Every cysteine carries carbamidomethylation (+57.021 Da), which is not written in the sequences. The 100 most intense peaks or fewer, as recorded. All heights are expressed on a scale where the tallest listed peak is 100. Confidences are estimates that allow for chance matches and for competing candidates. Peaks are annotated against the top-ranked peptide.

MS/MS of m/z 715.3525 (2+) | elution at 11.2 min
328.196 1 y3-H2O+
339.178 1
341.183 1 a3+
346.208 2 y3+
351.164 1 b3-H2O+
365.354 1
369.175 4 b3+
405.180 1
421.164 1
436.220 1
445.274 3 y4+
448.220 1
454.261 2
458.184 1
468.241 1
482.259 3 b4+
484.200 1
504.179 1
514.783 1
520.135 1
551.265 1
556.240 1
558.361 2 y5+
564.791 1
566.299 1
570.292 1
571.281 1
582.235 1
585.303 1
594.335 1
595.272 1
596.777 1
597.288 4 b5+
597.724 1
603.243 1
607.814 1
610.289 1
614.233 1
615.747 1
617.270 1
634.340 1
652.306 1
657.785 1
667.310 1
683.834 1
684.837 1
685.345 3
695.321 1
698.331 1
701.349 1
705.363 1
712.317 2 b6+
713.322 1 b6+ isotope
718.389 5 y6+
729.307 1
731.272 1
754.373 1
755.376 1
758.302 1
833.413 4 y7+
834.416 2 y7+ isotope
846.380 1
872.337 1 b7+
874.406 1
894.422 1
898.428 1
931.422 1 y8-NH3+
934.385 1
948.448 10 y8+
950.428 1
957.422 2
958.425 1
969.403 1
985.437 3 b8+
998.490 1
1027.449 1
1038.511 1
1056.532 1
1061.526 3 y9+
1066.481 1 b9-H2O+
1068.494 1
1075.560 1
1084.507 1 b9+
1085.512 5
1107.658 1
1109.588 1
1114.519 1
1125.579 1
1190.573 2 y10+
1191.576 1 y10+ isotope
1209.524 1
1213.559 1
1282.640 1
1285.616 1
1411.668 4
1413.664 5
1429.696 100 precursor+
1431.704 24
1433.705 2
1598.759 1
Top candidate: [Glu->pyro-Glu]-EKEIDDCLVQAK (confidence 70%)
Observed mass: 1428.690 Da

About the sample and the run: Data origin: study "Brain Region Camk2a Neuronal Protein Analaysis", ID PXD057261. The sample material stems from Mus musculus. Sample details: extract: BONCAT-labelled protein enrichment (DBCO beads). Enzyme used for proteolysis: trypsin. MS used: timsTOF Pro.